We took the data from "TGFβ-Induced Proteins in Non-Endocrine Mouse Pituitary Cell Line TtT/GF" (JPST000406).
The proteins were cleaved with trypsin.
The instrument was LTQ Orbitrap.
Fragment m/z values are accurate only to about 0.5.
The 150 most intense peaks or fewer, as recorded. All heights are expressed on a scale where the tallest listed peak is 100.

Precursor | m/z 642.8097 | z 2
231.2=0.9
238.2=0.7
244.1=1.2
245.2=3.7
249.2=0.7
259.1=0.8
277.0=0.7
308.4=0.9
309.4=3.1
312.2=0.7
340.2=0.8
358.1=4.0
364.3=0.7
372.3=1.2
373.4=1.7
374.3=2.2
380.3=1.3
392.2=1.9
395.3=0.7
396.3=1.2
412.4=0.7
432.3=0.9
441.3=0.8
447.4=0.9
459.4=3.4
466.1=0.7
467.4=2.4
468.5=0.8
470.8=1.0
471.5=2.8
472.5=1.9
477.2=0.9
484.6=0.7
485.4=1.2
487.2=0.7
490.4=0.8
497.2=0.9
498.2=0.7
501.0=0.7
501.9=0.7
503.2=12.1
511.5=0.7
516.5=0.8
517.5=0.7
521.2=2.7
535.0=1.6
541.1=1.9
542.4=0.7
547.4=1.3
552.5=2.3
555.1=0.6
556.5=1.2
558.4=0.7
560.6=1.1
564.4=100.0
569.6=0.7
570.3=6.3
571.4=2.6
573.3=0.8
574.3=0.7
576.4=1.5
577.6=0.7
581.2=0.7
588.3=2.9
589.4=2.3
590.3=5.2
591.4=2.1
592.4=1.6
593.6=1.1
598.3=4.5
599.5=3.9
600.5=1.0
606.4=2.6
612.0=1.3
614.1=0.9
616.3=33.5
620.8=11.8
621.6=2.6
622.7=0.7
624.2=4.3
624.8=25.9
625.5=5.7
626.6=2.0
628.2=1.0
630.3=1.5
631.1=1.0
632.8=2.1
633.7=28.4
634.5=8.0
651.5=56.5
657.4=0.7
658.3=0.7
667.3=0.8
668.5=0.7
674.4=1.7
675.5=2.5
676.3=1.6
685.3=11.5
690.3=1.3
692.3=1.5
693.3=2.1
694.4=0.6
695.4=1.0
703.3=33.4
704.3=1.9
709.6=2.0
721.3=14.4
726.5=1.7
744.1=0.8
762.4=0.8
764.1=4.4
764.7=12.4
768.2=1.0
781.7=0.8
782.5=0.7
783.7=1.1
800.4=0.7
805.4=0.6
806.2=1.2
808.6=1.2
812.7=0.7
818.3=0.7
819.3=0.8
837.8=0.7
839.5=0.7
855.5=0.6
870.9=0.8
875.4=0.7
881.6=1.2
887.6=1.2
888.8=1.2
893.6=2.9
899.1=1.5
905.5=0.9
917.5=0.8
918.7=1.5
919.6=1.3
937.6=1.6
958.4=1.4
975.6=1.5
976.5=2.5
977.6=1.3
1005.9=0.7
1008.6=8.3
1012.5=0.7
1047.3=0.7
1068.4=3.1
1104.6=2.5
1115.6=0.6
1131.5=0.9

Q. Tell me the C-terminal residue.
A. Arginine, written R.

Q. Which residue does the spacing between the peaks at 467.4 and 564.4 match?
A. It works out to 97.0, which fits proline (P) (residue mass 97.1).

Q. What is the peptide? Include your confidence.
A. EFDELSPSAQR[Label:13C(6)] (prob. 99%)

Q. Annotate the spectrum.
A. 309.4 (y2), 374.3 (b3-H2O), 467.4 (y4), 468.5 (y4 13C), 503.2 (b4-H2O), 521.2 (b4), 564.4 (y5), 606.4 (a5), 616.3 (b5-H2O), 651.5 (y6), 693.3 (a6), 703.3 (b6-H2O), 704.3 (b6-H2O 13C), 721.3 (b6), 764.7 (y7), 893.6 (y8), 976.5 (b9), 977.6 (b9 13C), 1008.6 (y9), 1104.6 (b10)

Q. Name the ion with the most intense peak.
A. mz=564.4; ion=y5; description=the last 5 residues (PSAQR), charge 1+

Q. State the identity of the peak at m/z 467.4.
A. Assignment for m/z 467.4: y4, i.e. the last 4 residues (SAQR), charge 1+.

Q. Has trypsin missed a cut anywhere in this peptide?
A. No site was missed.